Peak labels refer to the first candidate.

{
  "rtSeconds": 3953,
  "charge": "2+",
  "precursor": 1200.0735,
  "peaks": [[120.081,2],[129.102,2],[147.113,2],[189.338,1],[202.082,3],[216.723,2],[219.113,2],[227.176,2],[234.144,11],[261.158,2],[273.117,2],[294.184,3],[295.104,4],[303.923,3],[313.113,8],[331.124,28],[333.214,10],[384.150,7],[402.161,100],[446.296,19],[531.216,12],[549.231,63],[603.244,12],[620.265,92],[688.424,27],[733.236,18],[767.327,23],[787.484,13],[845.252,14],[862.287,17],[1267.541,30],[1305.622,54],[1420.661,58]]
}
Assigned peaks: {"147.113": "y1+", "234.144": "y2+", "333.214": "y3+", "446.296": "y4+", "688.424": "y6+", "787.484": "y7+", "1305.622": "y11+", "1420.661": "y12+", "331.124": "b3+", "402.161": "b4+", "549.231": "b5+", "620.265": "b6+", "767.327": "b7+", "129.102": "y1-H2O+", "313.113": "b3-H2O+", "384.150": "b4-H2O+", "531.216": "b5-H2O+", "603.244": "b6-NH3+", "202.082": "int SN", "219.113": "int AF", "227.176": "int LL", "261.158": "int FL", "273.117": "int SNA", "120.081": "imm. F"}
Best candidate: [Acetyl]-SSNAFAFLVDDC[Carbamidomethyl]ENVELLVSK (prob. 0.99)
Mods: acetylation on the N-terminus and carbamidomethylation on C12; Error: -1.6 ppm; Intensity explained: 86%; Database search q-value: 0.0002; Protein: Hyaluronan/mRNA-binding protein domain-containing protein (PPAR00522_LOCUS22063, A0A7S0YTE5); Residues: 2-22

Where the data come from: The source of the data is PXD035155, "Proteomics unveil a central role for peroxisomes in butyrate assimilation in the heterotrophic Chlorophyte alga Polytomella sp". Species of origin: Polytomella sp. SAG 198.80. The study asks which metabolic pathways let the non-photosynthetic green alga Polytomella sp. assimilate butyrate, a volatile fatty acid found in dark fermentation effluents. Cells were grown on acetate or butyrate at 1 gC/L, sampled in exponential phase and compared by label-free quantitative proteomics, with three biological replicates per carbon source. Recorded for this sample: strain: SAG 198.80; material: cells; medium: HBP medium with butyrate (1 gC/L); time: exponential growth phase. Digest: trypsin. Instrument: Q Exactive HF.